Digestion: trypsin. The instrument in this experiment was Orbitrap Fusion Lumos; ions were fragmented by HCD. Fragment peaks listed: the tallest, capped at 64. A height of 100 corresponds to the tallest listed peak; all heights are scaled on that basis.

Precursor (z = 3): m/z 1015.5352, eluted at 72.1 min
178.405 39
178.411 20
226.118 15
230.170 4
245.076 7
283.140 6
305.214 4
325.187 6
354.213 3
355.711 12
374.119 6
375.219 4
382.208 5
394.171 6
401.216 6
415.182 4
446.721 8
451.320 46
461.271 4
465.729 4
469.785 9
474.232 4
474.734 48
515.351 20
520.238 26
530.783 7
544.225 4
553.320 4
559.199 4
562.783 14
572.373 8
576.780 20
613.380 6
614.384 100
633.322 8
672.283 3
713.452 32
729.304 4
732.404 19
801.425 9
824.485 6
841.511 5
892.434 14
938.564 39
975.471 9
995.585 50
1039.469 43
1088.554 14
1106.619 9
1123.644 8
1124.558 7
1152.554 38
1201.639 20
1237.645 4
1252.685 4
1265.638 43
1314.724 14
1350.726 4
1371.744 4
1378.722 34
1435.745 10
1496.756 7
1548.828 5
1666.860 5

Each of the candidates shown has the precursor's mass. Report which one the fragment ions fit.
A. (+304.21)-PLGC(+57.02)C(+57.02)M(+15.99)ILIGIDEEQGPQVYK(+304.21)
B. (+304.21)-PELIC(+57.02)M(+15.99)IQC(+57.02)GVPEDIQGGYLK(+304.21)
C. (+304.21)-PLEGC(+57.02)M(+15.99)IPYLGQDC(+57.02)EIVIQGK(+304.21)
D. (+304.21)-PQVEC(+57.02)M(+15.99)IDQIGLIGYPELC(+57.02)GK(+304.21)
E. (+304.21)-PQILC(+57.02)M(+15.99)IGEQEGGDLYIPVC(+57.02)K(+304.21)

A, peptide (+304.21)-PLGC(+57.02)C(+57.02)M(+15.99)ILIGIDEEQGPQVYK(+304.21). Counting the matched b and y ions gives 21 for A, 2 for B, 3 for C, 1 for D and 2 for E.

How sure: high, 99%
Matched peaks: 451.320 (y1 +K(+304.21)); 614.384 (y2 +Y); 713.452 (y3 +V); 841.511 (y4 +Q); 938.564 (y5 +P); 469.785 (y5^2+); 995.585 (y6 +G); 1123.644 (y7 +Q); 1252.685 (y8 +E); 1496.756 (y10 +DE); 1666.860 (y12 +GI); 515.351 (b2 +(+304.21)-PL); 572.373 (b3 +G); 732.404 (b4 +C(+57.02)); 892.434 (b5 +C(+57.02)); 1039.469 (b6 +M(+15.99)); 1152.554 (b7 +I); 1265.638 (b8 +L); 1378.722 (b9 +I); 1435.745 (b10 +G); 1548.828 (b11 +I); 824.485 (y4-NH3); 461.271 (y5-NH3^2+); 1106.619 (y7-NH3); 975.471 (b6-CH4SO); 1088.554 (b7-CH4SO); 1201.639 (b8-CH4SO); 1314.724 (b9-CH4SO); 1371.744 (b10-CH4SO); 1124.558 (a7); 1237.645 (a8); 1350.726 (a9); 226.118 (internal-PQ); 245.076 (internal-DE); 283.140 (internal-QGP); 325.187 (internal-PQV); 374.119 (internal-DEE); 382.208 (internal-GPQV); 415.182 (internal-GIDE); 305.214 (tag ion)